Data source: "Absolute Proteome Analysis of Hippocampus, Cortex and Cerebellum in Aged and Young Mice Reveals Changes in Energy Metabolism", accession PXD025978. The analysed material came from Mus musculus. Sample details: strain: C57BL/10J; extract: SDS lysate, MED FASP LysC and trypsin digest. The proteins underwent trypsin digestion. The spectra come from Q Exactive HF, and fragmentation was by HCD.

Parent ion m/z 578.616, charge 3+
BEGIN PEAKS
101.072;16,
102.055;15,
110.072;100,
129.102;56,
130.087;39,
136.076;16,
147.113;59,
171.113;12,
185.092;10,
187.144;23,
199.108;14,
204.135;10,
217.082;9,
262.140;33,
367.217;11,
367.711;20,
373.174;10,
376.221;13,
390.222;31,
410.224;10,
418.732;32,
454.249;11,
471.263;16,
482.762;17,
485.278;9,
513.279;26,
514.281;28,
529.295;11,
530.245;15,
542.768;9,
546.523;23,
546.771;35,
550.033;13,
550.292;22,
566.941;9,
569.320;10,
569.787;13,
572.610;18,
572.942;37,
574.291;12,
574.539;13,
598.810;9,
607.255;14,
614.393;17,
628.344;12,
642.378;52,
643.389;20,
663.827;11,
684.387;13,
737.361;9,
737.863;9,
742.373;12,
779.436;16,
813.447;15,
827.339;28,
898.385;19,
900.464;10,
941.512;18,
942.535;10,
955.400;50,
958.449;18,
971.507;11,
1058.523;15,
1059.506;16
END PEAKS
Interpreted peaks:
101.072 → a1
102.055 → immonium E
110.072 → immonium H
129.102 → y1-H2O
130.087 → y1-NH3
136.076 → immonium Y
147.113 → y1
217.082 → int. SE
262.140 → y2
373.174 → y3-H2O
390.222 → b6 2+
410.224 → b7-NH3 2+
418.732 → b7 2+
454.249 → b8 2+
482.762 → b9 2+
529.295 → b4
572.610 → parent-H2O 3+
572.942 → parent-NH3 3+
598.810 → b11-H2O 2+
607.255 → y5
642.378 → b5
663.827 → b12-NH3 2+
737.863 → y13 2+
779.436 → b6
827.339 → y7
898.385 → y8
955.400 → y9
Best hit: QMRIIHGAGYSEEDK (confidence 99%)
Molecular formula: C73H116N22O25S
Explained intensity: 56%
Bonds covered: 10 of 14
Protein: Guanine nucleotide-binding protein subunit alpha-11 (Gna11, P21278)
Residues: 58-72
Protein's organism: Mus musculus
Residues whose order the peaks leave open: Q1-M2, R3-I4, S11-E13